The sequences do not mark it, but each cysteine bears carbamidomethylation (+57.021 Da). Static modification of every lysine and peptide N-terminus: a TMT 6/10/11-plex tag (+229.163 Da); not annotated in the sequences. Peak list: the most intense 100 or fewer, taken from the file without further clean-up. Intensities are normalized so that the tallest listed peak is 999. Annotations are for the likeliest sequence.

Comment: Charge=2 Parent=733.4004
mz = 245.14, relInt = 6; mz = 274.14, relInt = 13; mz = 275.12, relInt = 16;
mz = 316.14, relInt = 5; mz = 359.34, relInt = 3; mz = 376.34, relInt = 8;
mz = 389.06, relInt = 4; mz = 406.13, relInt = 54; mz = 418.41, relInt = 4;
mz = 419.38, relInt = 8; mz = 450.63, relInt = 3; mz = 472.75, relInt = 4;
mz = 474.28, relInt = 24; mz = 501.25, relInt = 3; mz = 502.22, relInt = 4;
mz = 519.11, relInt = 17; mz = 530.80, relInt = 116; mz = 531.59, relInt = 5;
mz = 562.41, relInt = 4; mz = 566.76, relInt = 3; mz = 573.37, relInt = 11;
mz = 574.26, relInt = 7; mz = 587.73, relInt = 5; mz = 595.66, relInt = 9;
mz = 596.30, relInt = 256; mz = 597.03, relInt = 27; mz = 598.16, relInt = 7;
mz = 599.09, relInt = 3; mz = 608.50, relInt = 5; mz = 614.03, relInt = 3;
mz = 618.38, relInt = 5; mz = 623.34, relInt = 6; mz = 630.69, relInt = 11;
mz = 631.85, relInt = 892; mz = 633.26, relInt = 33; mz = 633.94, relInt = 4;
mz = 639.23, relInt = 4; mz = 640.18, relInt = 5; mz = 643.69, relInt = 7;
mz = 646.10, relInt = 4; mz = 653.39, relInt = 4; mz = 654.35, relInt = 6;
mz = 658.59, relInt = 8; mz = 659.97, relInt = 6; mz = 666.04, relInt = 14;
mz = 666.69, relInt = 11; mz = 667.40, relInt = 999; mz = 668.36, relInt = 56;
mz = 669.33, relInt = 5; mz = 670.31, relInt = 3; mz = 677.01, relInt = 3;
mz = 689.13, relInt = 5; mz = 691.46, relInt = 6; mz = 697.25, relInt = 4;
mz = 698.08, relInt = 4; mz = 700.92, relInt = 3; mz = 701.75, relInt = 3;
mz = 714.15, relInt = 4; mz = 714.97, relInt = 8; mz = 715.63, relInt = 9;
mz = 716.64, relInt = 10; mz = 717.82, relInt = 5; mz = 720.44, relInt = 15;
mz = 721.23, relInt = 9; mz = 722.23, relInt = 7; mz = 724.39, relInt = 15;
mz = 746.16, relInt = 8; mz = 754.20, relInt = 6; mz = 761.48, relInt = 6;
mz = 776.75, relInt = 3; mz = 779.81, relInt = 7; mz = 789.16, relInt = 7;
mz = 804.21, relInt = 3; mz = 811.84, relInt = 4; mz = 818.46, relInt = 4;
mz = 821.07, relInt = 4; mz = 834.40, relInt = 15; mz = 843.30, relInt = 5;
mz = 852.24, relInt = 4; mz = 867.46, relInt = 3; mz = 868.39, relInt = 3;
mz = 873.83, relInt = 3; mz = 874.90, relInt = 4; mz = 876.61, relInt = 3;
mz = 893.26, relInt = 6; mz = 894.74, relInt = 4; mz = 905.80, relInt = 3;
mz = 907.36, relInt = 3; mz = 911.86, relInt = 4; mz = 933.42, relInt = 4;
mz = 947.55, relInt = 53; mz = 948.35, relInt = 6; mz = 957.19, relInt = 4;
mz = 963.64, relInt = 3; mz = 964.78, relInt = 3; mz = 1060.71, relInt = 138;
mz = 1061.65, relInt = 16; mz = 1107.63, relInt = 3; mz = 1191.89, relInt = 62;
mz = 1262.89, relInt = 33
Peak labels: 406.13 (y4) | 947.55 (b6) | 1060.71 (b7) | 1191.89 (b8) | 1262.89 (b9) | 1061.65 (b7 M+1)
First choice: ETLFNLIMAAN
Probability correct: 99%
Modifications: only the fixed ones
Elemental formula: C63[13C]4H109N14[15N]O19S
Precursor error: +0.9 ppm
Matched intensity: 11%
Bond coverage: 4 of 10
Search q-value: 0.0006
Protein match: WSKP1 protein (PAPYR_6007, A0ABQ8UGE2)
Termini: one end was not made by the enzyme
Stretches of unproven order: E1-L6, A10-N11

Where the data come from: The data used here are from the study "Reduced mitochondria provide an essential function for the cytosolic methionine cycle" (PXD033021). The sample comes from Paratrimastix pyriformis. Experimental condition: material: cells; tmt channels: differential centrifugation subcellular fractions (LOPIT). The proteins had been digested by trypsin. The peptide ions were fragmented by CID; the mass spectrometer was Orbitrap Fusion. Fragment tolerance: 0.5 m/z.